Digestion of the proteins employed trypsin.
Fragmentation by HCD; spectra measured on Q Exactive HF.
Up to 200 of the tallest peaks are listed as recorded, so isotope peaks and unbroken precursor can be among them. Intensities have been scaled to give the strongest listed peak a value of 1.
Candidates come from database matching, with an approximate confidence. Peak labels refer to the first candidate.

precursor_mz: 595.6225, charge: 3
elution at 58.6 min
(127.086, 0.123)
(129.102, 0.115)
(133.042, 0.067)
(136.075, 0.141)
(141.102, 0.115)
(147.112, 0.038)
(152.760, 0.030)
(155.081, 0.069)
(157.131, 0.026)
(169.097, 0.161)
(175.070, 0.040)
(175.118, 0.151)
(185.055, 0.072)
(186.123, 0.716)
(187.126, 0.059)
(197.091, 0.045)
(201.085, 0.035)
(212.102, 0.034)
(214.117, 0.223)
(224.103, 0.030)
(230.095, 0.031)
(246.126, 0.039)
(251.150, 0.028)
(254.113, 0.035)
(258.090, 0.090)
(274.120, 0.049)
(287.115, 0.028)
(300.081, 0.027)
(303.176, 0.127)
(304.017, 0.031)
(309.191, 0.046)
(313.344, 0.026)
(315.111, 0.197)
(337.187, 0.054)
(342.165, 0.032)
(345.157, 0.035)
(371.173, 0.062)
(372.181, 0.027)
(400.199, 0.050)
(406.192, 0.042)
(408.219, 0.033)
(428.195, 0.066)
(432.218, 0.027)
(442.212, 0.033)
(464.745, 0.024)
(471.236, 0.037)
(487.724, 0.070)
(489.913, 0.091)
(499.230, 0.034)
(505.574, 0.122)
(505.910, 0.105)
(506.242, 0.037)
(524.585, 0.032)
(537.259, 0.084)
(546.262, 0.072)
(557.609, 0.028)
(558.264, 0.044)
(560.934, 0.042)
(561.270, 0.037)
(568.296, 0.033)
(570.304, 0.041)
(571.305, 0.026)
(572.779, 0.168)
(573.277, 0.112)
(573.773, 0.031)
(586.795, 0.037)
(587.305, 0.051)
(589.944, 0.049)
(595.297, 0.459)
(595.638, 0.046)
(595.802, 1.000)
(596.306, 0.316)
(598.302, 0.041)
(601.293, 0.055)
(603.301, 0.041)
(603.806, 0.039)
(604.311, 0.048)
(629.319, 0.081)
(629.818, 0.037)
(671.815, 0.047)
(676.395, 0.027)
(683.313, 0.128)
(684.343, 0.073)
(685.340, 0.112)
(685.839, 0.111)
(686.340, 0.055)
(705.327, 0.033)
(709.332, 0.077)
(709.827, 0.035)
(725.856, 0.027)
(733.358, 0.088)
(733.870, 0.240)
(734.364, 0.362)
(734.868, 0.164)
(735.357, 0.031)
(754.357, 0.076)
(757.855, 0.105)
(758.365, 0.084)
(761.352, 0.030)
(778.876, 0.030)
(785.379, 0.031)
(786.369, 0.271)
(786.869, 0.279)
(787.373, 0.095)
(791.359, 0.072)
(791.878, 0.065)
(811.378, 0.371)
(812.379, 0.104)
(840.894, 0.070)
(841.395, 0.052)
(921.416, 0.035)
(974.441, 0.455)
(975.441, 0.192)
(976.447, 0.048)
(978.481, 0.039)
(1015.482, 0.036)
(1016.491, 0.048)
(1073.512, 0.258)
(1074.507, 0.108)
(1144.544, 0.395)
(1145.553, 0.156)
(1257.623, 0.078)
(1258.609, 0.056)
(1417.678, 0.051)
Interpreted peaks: 127.086 is int(GP-CO); 133.042 is imm(C(cam)); 136.075 is imm(Y); 155.081 is int(GP); 175.118 is y1; 186.123 is a2; 187.126 is a2 isotope; 197.091 is b2-NH3; 214.117 is b2; 230.095 is int(PC[+57.0215]-CO); 246.126 is int(C[+57.0215]I-CO); 254.113 is b3-NH3; 258.090 is int(PC[+57.0215]); 274.120 is int(C[+57.0215]I); 303.176 is y2; 315.111 is int(GPC[+57.0215]); 342.165 is y5(2+); 345.157 is int(C[+57.0215]IA); 371.173 is int(PC[+57.0215]I); 406.192 is y7(2+); 428.195 is int(GPC[+57.0215]I); 432.218 is y3; 442.212 is int(PC[+57.0215]IA); 487.724 is y8(2+); 505.574 is y13(3+); 505.910 is y13(3+) isotope; 506.242 is y13(3+) 2nd isotope; 524.585 is y14(3+); 537.259 is y9(2+); 546.262 is y4; 557.609 is y15(3+); 572.779 is y10(2+); 573.277 is y10(2+) isotope; 589.944 is prec-NH3(3+); 629.319 is y11(2+); 629.818 is y11(2+) isotope; 683.313 is y5; 709.332 is y12(2+); 709.827 is y12(2+) isotope; 754.357 is y6; 757.855 is y13(2+); 786.369 is y14(2+); 786.869 is y14(2+) isotope; 787.373 is y14(2+) 2nd isotope; 811.378 is y7; 812.379 is y7 isotope; 974.441 is y8; 975.441 is y8 isotope; 976.447 is y8 2nd isotope; 1073.512 is y9; 1074.507 is y9 isotope; 1144.544 is y10; 1145.553 is y10 isotope; 1257.623 is y11
Interpretation: NVGPC[+57.0215]IAVYGAHNEQR [confident]
Precursor mass error: +1.8 ppm; Share of listed intensity explained: 54%; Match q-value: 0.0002; Source protein: Glutamine synthetase (JAZ07_19080, A0A9E4P3A1)